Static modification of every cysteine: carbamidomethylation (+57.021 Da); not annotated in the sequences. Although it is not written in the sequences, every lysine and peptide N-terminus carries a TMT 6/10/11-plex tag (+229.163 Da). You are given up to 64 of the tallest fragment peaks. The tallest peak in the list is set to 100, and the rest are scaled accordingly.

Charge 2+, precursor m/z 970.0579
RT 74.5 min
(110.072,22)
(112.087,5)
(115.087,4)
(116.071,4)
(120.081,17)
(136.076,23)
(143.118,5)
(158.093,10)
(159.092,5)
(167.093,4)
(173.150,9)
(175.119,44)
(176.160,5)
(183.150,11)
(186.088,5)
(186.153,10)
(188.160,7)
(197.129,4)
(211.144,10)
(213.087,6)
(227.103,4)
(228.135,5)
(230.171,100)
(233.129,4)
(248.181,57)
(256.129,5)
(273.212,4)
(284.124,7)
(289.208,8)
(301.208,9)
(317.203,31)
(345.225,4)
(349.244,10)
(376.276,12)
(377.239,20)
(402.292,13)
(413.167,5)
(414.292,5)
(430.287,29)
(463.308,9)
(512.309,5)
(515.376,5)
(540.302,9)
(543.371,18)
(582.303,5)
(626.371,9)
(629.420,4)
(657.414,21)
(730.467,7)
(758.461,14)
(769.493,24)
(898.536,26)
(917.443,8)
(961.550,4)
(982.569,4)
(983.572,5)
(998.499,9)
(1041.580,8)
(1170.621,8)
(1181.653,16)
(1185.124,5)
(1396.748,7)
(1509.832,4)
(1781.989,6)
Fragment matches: {"175.119": "y1", "345.225": "y3", "769.493": "y7", "898.536": "y8", "1181.653": "y11", "1396.748": "y13", "1509.832": "y14", "317.203": "b1", "430.287": "b2", "543.371": "b3", "657.414": "b4", "758.461": "b5", "1041.580": "b8", "1170.621": "b9", "158.093": "y1-NH3", "289.208": "a1", "402.292": "a2", "515.376": "a3", "629.420": "a4", "730.467": "a5", "961.550": "precursor-NH3(2+)", "284.124": "internal PAD", "413.167": "internal PADE", "112.087": "imm. R-NH3", "230.171": "cleaved tag"}
Call: SLLNTPADEPLLTAVR - 0.99
Modifications: only the fixed ones | Molecular formula: C83[13C]4H148N21[15N]O27 | Precursor mass error: +1.2 ppm | Protein's organism: Synechococcus elongatus | Stretches of unproven order: P6-D8, P10-T13, A14-V15

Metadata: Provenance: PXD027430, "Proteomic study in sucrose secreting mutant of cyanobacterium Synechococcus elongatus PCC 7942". Species: Synechococcus elongatus PCC 7942 = FACHB-805. Digestion was done with trypsin. Measurements were performed with Q Exactive HF as the instrument.